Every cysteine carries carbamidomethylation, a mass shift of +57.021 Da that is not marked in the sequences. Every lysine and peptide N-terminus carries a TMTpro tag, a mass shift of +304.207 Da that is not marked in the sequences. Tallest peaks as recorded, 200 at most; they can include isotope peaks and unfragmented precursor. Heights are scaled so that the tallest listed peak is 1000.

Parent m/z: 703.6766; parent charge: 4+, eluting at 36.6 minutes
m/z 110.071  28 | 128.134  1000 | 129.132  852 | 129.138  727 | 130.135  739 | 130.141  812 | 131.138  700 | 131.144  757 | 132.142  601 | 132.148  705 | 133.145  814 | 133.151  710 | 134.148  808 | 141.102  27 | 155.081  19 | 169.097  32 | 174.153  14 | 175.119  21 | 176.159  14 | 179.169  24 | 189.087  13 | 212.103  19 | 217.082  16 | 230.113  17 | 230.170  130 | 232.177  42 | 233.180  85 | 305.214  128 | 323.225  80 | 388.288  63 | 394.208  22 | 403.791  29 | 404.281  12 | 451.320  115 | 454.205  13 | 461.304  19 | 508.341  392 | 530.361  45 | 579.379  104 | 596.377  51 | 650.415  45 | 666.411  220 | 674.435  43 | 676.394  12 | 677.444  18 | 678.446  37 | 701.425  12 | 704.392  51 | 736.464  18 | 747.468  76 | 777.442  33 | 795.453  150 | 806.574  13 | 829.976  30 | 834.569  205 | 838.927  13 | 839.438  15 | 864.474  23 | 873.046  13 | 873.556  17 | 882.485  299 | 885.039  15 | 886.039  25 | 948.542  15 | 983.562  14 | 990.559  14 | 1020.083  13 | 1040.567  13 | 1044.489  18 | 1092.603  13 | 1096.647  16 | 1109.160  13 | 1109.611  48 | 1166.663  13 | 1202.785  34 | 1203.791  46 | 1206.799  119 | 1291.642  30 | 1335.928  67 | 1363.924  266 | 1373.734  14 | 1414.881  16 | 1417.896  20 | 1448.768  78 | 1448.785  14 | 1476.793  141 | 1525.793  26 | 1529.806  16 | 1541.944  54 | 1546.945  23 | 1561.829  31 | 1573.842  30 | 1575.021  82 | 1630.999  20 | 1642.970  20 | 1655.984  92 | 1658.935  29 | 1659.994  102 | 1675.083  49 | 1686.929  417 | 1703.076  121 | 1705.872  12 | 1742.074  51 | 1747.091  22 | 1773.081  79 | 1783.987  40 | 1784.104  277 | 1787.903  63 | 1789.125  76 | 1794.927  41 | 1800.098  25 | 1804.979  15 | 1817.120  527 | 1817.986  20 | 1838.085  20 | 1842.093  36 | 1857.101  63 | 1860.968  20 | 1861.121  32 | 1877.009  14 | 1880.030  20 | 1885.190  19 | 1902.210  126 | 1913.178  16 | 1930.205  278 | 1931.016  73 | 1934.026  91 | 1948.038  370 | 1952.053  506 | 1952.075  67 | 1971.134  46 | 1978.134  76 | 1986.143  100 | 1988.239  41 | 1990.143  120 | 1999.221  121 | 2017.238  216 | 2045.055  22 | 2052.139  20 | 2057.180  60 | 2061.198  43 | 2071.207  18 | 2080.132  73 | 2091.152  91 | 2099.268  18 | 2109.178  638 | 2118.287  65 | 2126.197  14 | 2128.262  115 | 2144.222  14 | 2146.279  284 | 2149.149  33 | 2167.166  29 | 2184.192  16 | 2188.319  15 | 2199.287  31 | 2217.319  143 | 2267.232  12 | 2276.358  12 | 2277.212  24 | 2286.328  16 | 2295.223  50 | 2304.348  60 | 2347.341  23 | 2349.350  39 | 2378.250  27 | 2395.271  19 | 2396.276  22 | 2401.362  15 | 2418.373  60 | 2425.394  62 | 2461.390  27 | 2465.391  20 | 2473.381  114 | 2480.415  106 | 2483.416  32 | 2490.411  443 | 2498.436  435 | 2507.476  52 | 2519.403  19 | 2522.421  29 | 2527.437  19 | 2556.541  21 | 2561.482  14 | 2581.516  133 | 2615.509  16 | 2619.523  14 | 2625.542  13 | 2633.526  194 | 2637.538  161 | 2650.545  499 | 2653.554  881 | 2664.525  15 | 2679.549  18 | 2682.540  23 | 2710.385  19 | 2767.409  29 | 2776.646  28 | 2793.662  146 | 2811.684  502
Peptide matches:
- PKPKPNQNLSEASGK (prob. 0.99)
PTMs: only the fixed ones
Elemental formula: C100[13C]28H215N25[15N]8O35
Monoisotopic mass: 2810.6761 Da
Mass error: +0.4 ppm
Intensity explained: 59%
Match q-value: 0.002
From protein: Synaptopodin (Synpo, Q9Z327)
Location: 698-712
Taxon: Rattus norvegicus
Order not shown by the fragments: P1-K2, P3-K4, P5-N6
Labelled peaks: 128.134 tag reporter; 129.132 tag reporter; 129.138 tag reporter; 130.135 tag reporter; 130.141 tag reporter; 131.138 tag reporter; 131.144 tag reporter; 132.142 tag reporter; 132.148 tag reporter; 133.145 tag reporter; 133.151 tag reporter; 134.148 tag reporter; 305.214 tag ion; 451.320 y1; 454.205 internal PNQN; 508.341 y2; 666.411 y4; 777.442 y5-18; 795.453 y5; 806.574 a2; 834.569 b2; 864.474 y6-18; 882.485 y6; 983.562 internal PKPNQN; 1109.160 b12(2+); 1109.611 y8; 1335.928 a4; 1363.924 b4; 1448.768 y11; 1575.021 b6; 1675.083 a7; 1703.076 b7; 1789.125 a8; 1800.098 b8-17; 1817.120 b8; 1902.210 a9; 1913.178 b9-17; 1930.205 b9; 1978.134 y13; 1999.221 b10-18; 2017.238 b10; 2118.287 a11; 2128.262 b11-18; 2146.279 b11; 2217.319 b12; 2276.358 a13; 2286.328 b13-18; 2304.348 b13; 2811.684 precursor

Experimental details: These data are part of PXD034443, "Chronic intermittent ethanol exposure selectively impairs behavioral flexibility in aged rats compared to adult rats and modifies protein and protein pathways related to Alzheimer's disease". In terms of species, the sample is from Rattus norvegicus. Sample details: material: hippocampus; time: aged (70 weeks old at start); tmt mix: ethanol gavage and water gavage rats; fraction: 18. The protease used was trypsin. Acquisition instrument: Q Exactive HF.